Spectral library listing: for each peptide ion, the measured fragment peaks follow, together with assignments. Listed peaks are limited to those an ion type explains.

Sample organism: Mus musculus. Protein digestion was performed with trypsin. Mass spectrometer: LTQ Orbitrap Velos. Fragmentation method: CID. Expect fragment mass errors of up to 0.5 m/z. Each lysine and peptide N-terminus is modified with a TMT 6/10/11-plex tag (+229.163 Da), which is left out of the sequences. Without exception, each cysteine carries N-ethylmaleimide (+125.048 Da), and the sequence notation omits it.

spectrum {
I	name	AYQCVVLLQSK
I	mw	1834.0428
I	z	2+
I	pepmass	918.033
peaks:
376.30 , 2225 y1
463.37 , 3461 y2
573.34 , 1768 y3-H2O
591.32 , 4463 y3
704.50 , 5512 y4
705.48 , 1499 y4 iso1
792.40 , 2221 a4
817.50 , 6008 y5
820.42 , 4015 b4
909.05 , 6005 p-H2O 2+
1015.51 , 2208 y7
1018.46 , 9999 b6
1019.54 , 2206 b6 iso1
1131.50 , 6215 b7
1132.55 , 2462 b7 iso1
1243.74 , 4415 y8
1244.69 , 6827 b8
1245.87 , 2320 b8 iso1
1371.77 , 3498 y9
1372.67 , 4038 b9
1459.79 , 1623 b10
1534.78 , 3981 y10
}
Chance of being right: 99%

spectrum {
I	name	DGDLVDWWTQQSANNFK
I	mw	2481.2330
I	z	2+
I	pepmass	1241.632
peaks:
517.34 , 3569 b3
518.24 , 1213 b3 iso1
630.37 , 1338 b4
729.45 , 1698 b5
822.39 , 898 y5
844.43 , 9999 b6
845.41 , 4279 b6 iso1
909.53 , 1682 y6
910.55 , 994 y6 iso1
1030.46 , 2074 b7
1031.39 , 1479 b7 iso1
1037.45 , 1528 y7
1038.51 , 1001 y7 iso1
1165.53 , 1784 y8
1188.52 , 1066 a8
1216.51 , 1561 b8
1217.51 , 1221 b8 iso1
1233.38 , 1687 p-NH3 2+
1266.54 , 2267 y9
1267.59 , 2212 y9 iso1
1452.63 , 1999 y10
1573.69 , 835 b11
1621.82 , 2246 y11-NH3
1622.70 , 922 y11-NH3 iso1
1638.71 , 3554 y11
1942.90 , 850 b15-NH3
1965.80 , 988 y14
}
Chance of being right: 99%

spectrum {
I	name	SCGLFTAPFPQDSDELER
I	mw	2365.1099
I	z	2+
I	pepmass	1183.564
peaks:
546.29 , 1503 y4
602.40 , 2102 b3
715.49 , 3191 b4
748.41 , 7707 y6
749.29 , 1788 y6 iso1
862.40 , 3623 b5
945.61 , 1987 b6-H2O
963.44 , 4273 b6
1016.48 , 3841 b7-H2O
1017.61 , 2058 b7-H2O iso1
1034.54 , 7381 b7
1035.48 , 5203 b7 iso1
1088.34 , 5135 y9
1089.44 , 2851 y9 iso1
1278.55 , 3780 b9
1332.50 , 9999 y11
1403.62 , 3496 y12
1504.68 , 2065 y13
1618.84 , 1919 b12
1821.72 , 3801 y16
}
Chance of being right: 99%

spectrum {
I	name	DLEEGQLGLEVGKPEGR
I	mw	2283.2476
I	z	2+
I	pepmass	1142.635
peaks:
458.23 , 895 y4 or b2
587.32 , 1113 b3
716.34 , 937 b4
872.49 , 2187 y6
901.42 , 1822 b6
902.46 , 1200 b6 iso1
970.86 , 9999 y16 2+
971.55 , 2697 y7
1014.49 , 940 b7
1055.79 , 1241 b16 2+
1184.57 , 1367 b9
1270.65 , 1488 y10
1313.70 , 1605 b10
1568.98 , 1106 y13
}
Chance of being right: 99%

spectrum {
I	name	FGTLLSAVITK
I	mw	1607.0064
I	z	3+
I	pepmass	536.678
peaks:
376.35 , 3423 y1
451.37 , 1761 b7-H2O 2+
477.40 , 3200 y2
478.45 , 413 y2 iso1
510.01 , 4934 b8 2+
566.54 , 6059 b9 2+
572.45 , 230 y3-H2O
590.42 , 2095 y3
591.35 , 267 y3 iso1
617.05 , 9999 b10 2+
689.51 , 349 y4
690.42 , 199 y4 iso1
761.45 , 179 b5
919.51 , 817 b7
920.52 , 146 b7 iso1
1018.57 , 597 b8
}
Chance of being right: 99%

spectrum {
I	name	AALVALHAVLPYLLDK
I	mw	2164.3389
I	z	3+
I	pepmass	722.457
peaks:
376.30 , 1055 y1
453.54 , 1993 b7 2+
489.02 , 5512 b8 2+
491.28 , 548 y2
538.59 , 8983 b9 2+
595.16 , 9999 b10 2+ or y8 2+
604.39 , 807 y3
768.37 , 948 b6
781.77 , 876 b13 2+
895.83 , 1208 b15 2+
977.55 , 6708 y6
978.57 , 3994 y6 iso1
1090.59 , 940 y7
1189.67 , 601 y8
1190.72 , 499 y8 iso1
}
Chance of being right: 99%